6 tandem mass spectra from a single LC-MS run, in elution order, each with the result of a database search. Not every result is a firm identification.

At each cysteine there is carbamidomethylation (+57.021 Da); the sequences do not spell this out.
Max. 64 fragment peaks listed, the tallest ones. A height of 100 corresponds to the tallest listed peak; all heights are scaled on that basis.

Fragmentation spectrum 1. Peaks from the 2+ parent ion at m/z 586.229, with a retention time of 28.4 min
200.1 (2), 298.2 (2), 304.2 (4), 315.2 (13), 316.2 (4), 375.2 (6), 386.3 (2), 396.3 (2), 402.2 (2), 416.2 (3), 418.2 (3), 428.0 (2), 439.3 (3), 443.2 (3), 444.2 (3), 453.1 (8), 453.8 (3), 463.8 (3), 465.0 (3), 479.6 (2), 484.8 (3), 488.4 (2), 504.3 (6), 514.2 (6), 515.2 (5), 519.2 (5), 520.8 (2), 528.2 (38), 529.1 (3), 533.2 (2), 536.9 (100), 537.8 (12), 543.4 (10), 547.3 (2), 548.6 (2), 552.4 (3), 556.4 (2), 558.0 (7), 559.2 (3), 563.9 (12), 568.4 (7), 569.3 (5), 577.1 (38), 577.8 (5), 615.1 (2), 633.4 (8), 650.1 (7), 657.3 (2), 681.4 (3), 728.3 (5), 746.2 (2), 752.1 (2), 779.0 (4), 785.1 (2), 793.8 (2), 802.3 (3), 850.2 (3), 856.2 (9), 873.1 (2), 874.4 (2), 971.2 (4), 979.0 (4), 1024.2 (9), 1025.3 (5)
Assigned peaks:
y(2) 304.2
y(3) 375.2
y(4) 504.3
prec-H3PO4 2+ 536.9
prec-H2O 2+ 577.1
y(5) 633.4
b(7)-H2O 850.2
Leading candidate: ELT[+79.9663]DEEAER
Match confidence: about even, 60%
Other contenders: EVT[+79.9663]EEEAER - less likely, 10%
Another sequence also explains some of the peaks.
Precursor neutral mass: 1170.443 Da

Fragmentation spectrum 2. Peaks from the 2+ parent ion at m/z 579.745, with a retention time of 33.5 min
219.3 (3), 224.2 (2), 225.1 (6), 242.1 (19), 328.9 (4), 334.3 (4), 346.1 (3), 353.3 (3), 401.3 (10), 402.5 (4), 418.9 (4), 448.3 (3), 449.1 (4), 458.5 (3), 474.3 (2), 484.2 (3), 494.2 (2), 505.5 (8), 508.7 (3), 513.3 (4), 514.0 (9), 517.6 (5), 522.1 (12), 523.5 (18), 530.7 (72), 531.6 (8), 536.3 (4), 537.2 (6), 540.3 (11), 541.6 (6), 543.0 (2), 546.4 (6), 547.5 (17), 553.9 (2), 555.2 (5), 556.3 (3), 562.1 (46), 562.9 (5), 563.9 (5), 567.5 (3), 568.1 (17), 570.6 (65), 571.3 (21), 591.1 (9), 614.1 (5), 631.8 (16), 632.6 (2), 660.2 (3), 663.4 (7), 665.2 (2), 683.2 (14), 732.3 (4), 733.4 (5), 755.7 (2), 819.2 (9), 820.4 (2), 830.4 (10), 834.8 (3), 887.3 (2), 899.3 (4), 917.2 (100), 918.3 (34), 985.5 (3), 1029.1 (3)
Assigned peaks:
b(2)-H2O 224.2
b(2)-NH3 225.1
b(2) 242.1
y(3) 401.3
y(3) M+1 402.5
y(8) 2+ 523.5
prec-H3PO4 2+ 530.7
y(4) 568.1
prec-H2O 2+ 570.6
b(5) 591.1
b(6)-H3PO4 660.2
y(5)-H2O 665.2
y(5) 683.2
y(6)-H3PO4 732.3
y(7)-H3PO4 819.2
y(6) 830.4
y(7)-H2O 899.3
y(7) 917.2
y(7) M+1 918.3
Leading candidate: LQSFDS[+79.9663]PER
Match confidence: highly likely, 95%
Calculated monoisotopic mass: 1157.4754 Da; Bond coverage: 6 of 8; Precursor neutral mass: 1157.475 Da; Stretches of unproven order: P7-R9

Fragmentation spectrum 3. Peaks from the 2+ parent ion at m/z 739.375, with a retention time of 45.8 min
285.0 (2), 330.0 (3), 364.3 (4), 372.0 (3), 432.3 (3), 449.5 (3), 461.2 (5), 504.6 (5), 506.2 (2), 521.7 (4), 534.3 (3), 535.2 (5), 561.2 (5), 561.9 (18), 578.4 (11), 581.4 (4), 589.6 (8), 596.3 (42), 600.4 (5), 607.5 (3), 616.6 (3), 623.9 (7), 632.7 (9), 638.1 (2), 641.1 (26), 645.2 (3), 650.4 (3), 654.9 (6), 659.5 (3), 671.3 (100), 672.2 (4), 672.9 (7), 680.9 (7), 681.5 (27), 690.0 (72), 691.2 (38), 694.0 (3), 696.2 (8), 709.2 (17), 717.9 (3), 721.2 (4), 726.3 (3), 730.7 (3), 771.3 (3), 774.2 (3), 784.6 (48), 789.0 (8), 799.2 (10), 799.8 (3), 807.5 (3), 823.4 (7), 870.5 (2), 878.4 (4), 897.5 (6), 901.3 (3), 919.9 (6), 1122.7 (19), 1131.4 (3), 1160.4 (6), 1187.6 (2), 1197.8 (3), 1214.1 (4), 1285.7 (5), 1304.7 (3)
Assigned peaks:
y(4) 461.2
y(10) 2+ 561.9
b(6)-H3PO4 or y(11)-H3PO4 2+ 596.3
y(6) 671.3
y(6) M+1 672.2
prec-H3PO4 2+ 690.0
b(7)-H3PO4 709.2
y(7) 784.6
b(7) 807.5
y(8) 897.5
y(10) 1122.7
b(12)-H2O 1285.7
Leading candidate: TSS[+79.9663]PQLLPLSQAR
Match confidence: about even, 50%
Other contenders: T[+79.9663]SSPQLLPLSQAR - less likely, 15%; TS[+79.9663]SPQLLPLSQAR - less likely, 5%
Too few site-determining ions to place the modification firmly.
Precursor neutral mass: 1476.735 Da

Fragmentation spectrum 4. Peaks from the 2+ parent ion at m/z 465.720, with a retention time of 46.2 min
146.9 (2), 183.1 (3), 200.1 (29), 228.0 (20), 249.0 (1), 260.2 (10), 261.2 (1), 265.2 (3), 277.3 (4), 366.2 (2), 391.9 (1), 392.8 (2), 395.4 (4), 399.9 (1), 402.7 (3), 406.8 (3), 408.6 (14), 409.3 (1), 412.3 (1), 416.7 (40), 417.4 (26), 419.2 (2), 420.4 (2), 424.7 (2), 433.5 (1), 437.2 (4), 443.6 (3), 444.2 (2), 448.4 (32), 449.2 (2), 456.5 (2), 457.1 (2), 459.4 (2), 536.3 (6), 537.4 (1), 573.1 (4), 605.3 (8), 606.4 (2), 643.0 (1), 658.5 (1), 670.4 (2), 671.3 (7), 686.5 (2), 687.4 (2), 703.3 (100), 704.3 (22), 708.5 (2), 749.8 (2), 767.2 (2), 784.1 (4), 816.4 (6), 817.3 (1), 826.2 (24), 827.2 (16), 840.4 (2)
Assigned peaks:
a(2) 200.1
b(2) 228.0
y(2) 260.2
y(6) 2+ 408.6
prec-H3PO4 2+ 416.7
b(4)-H3PO4 444.2
y(4) 536.3
y(4) M+1 537.4
b(5)-H3PO4 573.1
y(5)-H3PO4 605.3
y(5)-H3PO4 M+1 606.4
b(5) 671.3
y(5) 703.3
y(5) M+1 704.3
y(6) 816.4
y(6) M+1 817.3
Leading candidate: NLS[+79.9663]FEIK
Match confidence: highly likely, 85%
Calculated monoisotopic mass: 929.4259 Da; Bond coverage: 4 of 6; Precursor neutral mass: 929.425 Da; Stretches of unproven order: F4-E5, I6-K7

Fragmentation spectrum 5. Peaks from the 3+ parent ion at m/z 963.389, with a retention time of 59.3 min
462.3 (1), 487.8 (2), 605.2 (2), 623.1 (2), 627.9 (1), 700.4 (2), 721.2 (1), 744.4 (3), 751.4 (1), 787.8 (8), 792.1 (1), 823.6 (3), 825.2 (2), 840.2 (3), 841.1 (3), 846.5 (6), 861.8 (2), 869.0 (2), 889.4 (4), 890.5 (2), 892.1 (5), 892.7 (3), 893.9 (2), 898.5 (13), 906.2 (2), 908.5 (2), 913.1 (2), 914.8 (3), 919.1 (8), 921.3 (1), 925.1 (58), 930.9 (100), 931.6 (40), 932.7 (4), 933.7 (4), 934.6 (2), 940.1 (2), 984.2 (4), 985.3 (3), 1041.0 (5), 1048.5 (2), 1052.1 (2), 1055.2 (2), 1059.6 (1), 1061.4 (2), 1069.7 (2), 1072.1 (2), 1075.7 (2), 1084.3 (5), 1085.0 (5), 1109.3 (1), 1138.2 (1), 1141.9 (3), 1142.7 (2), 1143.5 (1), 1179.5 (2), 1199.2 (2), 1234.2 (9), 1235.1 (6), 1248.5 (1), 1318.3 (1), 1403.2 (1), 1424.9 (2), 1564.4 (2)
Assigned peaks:
y(13) 2+ 700.4
y(15) 2+ 787.8
b(8)-H3PO4 825.2
y(17) 2+ 889.4
prec-H3PO4 3+ 930.9
y(20) 2+ 1041.0
b(21)-H3PO4 2+ 1052.1
y(21)-H2O 2+ 1075.7
y(22) 2+ 1141.9
y(24) 2+ 1234.2
Leading candidate: S[+79.9663]SS[+79.9663]PSDSDTSGFSSGSDHLSDLISSLR
Match confidence: about even, 45%
Other contenders: SS[+79.9663]S[+79.9663]PSDSDTSGFSSGSDHLSDLISSLR - less likely, 35%; S[+79.9663]S[+79.9663]SPSDSDTSGFSSGSDHLSDLISSLR - less likely, 10%; SSS[+79.9663]PS[+79.9663]DSDTSGFSSGSDHLSDLISSLR - less likely, 5%
Too few site-determining ions to place the modification firmly.
Precursor neutral mass: 2887.145 Da

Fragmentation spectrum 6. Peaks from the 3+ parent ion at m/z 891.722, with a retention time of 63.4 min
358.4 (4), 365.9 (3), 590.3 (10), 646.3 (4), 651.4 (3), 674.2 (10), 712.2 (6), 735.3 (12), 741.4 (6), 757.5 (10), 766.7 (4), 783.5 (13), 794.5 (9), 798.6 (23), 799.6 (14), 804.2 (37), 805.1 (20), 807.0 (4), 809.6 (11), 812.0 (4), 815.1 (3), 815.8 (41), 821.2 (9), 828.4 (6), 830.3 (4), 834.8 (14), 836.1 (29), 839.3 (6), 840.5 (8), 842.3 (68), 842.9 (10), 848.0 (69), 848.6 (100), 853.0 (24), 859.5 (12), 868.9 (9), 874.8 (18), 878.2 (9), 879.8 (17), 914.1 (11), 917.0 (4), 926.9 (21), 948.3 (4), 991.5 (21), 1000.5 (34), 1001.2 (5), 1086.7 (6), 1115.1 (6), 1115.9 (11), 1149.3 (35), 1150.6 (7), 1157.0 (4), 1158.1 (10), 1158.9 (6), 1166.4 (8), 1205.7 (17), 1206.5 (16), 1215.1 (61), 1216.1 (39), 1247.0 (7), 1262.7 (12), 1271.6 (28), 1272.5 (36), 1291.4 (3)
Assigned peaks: none made
Leading candidate: unidentified
Precursor neutral mass: 2672.144 Da

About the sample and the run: The sample derives from Mus musculus. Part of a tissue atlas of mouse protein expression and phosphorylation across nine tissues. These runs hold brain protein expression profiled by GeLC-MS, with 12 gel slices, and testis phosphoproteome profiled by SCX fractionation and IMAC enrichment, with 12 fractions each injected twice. Tissue protein extracts separated by SDS-PAGE (65 µg), gel slices digested in-gel with trypsin; phosphopeptides enriched by SCX fractionation and IMAC; LC-MS/MS on LTQ-Velos-Orbitrap. Sample details: run type: fraction series; material: testis; extract: phosphopeptides, SCX-IMAC enrichment; fraction: 4. Enzyme: trypsin. For these spectra the fragmentation method was CID. Fragment tolerance: 0.5 m/z.